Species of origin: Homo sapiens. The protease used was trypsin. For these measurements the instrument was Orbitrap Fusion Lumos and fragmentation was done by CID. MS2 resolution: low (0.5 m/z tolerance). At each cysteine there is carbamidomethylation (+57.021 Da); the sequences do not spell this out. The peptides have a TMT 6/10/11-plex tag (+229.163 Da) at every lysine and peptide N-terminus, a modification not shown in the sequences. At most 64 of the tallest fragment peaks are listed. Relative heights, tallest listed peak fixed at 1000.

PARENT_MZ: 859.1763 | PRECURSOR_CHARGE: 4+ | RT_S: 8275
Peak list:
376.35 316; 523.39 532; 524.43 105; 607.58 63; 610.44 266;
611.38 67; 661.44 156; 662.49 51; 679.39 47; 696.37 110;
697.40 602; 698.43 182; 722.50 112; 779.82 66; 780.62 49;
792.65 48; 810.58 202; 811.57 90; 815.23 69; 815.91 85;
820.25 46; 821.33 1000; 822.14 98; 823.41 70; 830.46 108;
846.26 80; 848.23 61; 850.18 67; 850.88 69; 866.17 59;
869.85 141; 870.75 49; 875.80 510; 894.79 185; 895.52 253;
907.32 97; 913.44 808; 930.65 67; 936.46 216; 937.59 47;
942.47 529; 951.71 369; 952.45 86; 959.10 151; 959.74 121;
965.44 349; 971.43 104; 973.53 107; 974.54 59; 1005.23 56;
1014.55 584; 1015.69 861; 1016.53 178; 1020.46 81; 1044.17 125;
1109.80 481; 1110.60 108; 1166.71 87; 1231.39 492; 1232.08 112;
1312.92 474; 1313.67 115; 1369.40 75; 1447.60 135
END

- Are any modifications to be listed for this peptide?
  No, nothing to report.

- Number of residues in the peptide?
  Its length is 25 residues.

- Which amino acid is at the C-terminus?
  Lysine, written K.

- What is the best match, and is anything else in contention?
  1. LLDRNQDETEDTELQGMNEYLSSFK - 99%

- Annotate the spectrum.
  y1 (376.35), y2 (523.39), y2 iso1 (524.43), b8(2+) (607.58), y3 (610.44), y3 iso1 (611.38), y4-H2O (679.39), y4 (697.40), y4 iso1 (698.43), b10(2+) (722.50), y5-H2O (792.65), y5 (810.58), y5 iso1 (811.57), b12(2+) (830.46), b13(2+) (894.79), b14(2+) (951.71), y6 (973.53), y6 iso1 (974.54), b15(2+) (1015.69), b16(2+) (1044.17), b17(2+) (1109.80), b18(2+) or y18-H2O(2+) (1166.71), b19(2+) (1231.39), b20(2+) (1312.92), b21(2+) (1369.40)